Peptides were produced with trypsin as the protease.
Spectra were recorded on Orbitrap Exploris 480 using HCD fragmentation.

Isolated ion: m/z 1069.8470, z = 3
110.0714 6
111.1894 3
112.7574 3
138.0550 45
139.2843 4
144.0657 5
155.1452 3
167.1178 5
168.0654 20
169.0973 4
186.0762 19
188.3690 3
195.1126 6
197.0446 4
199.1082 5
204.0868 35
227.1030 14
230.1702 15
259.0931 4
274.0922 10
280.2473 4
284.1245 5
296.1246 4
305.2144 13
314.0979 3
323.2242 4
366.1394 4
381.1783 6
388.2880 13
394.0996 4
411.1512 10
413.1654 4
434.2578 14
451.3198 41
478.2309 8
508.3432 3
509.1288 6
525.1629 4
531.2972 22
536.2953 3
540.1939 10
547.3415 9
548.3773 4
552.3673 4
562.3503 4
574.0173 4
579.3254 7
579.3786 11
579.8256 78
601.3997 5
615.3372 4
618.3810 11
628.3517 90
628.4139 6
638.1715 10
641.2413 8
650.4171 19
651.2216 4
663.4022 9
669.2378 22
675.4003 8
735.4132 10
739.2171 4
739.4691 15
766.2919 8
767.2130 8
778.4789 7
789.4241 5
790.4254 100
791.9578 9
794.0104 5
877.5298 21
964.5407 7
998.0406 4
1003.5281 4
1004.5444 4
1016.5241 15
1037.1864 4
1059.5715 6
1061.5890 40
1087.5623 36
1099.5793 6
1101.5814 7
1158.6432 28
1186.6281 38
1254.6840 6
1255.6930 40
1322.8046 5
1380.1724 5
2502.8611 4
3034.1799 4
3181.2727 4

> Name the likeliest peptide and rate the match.
[+304.2071]-ELAGDPEAVPES[+79.9663]DEEPPPGEQAQK[+304.2071]
P(correct): 99%

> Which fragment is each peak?
167.12	PP-CO internal
195.11	PP internal
199.11	PE-CO internal
227.10	PE internal
259.09	EE internal
284.12	PGE internal
305.21	whole tag
381.18	PPGE internal
394.10	PES[+79.9663] internal
413.17	DPEA internal
434.26	b_1
451.32	y_1
478.23	PPPGE internal
509.13	PES[+79.9663]D internal
531.30	y_7^2
547.34	b_2
562.35	y_2-NH3
579.38	y_2
579.83	y_8^2
618.38	b_3
628.35	y_9^2
638.17	PES[+79.9663]DE internal
650.42	y_3
675.40	b_4
767.21	PES[+79.9663]DEE internal
778.48	y_4
790.43	b_5
964.54	y_6
1016.52	b_7
1037.19	precursor-H3PO4^3
1059.57	a_8
1061.59	y_7
1087.56	b_8
1158.64	y_8
1186.63	b_9
1255.69	y_9

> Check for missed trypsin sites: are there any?
None were missed.

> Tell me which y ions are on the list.
y1, y2, y3, y4, y6, y7, y8 and y9.

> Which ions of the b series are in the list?
b1, b2, b3, b4, b5, b7, b8 and b9.